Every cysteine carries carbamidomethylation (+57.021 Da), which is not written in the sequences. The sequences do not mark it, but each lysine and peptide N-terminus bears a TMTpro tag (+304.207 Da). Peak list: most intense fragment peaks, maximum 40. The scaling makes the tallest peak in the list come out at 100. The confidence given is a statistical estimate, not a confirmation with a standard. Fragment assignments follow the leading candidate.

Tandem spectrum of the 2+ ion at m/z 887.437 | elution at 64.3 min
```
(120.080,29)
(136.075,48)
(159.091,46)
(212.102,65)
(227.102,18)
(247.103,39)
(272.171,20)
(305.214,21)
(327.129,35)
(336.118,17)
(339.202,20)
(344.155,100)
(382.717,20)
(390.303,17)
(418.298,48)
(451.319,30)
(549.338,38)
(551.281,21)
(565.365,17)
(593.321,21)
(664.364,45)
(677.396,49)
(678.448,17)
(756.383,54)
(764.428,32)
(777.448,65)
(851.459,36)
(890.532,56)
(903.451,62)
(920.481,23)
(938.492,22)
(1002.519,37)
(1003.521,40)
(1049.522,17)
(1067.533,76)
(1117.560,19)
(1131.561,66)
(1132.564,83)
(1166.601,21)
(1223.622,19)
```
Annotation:
  120.080 imm. F
  136.075 imm. Y
  159.091 imm. W
  247.103 y2
  305.214 intact tag
  327.129 y3-NH3
  344.155 y3
  593.321 b3
  756.383 b4
  903.451 b5
  1002.519 b6
  1003.521 b6 13C
  1131.561 b7
  1132.564 b7 13C
Putative peptide: NSSYFVEWIPNN
Certainty: 99%
Alternatives: none
Mods: only the fixed ones
Calculated monoisotopic mass: 1772.8694 Da
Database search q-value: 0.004
Observed mass: 1772.859 Da
Order not fixed by the main ion series: N1-S3, W8-I9

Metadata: The sample under study is from Homo sapiens. The study tests whether the multi-kinase inhibitor Regorafenib acts through DHODH inhibition in neuroblastoma. Proteomes of SK-N-BE(2)C cells treated with Regorafenib or DMSO were compared with DHODH shRNA knockdown and LacZ control cells, three biological replicates each. All samples were multiplexed in one TMTpro 18-plex set and fractionated. Sample details: strain: SK-N-BE(2)C; material: cells; medium: DMEM with 10% fetal bovine serum; mixed conditions: Regorafenib vs DMSO vehicle, DHODH shRNA knockdown vs LacZ control; fraction: fraction 7. The sample was digested using trypsin. Run on Orbitrap Fusion Lumos, fragmented with HCD.